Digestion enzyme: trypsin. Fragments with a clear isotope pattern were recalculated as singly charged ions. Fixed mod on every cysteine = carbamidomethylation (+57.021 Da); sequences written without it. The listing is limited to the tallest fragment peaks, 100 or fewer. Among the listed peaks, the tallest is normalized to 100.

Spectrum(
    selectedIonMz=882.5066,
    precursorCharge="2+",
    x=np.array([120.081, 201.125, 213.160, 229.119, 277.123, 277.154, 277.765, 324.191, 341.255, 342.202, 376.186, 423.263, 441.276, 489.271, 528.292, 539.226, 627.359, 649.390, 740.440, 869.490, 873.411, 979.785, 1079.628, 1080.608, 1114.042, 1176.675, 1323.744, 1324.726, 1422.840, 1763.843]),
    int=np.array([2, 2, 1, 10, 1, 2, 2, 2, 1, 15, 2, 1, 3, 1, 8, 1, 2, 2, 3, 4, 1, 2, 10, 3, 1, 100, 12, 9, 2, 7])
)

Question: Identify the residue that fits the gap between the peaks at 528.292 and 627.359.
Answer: The gap amounts to 99.067; the matching residue is valine (V) at residue mass 99.068.

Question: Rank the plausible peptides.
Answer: EVLVFPPLEIVPGQAR (confidence 99%)

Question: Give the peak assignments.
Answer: F immonium (120.081), a2 (201.125), int. VL (213.160), b2 (229.119), b3-H2O (324.191), b3 (342.202), b4-H2O (423.263), b4 (441.276), y5 (528.292), y6 (627.359), int. PPLEIV (649.390), y7 (740.440), y8 (869.490), y10 (1079.628), y11 (1176.675), y12 (1323.744)

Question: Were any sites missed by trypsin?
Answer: None were missed.

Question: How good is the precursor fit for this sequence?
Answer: The calculated m/z comes out at 882.5064, for an error of +0.3 ppm.

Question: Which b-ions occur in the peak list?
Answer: b2, b3 and b4.

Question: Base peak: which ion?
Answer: m/z 1176.675 is identified as y11, representing the last 11 residues (PPLEIVPGQAR), charge 1+.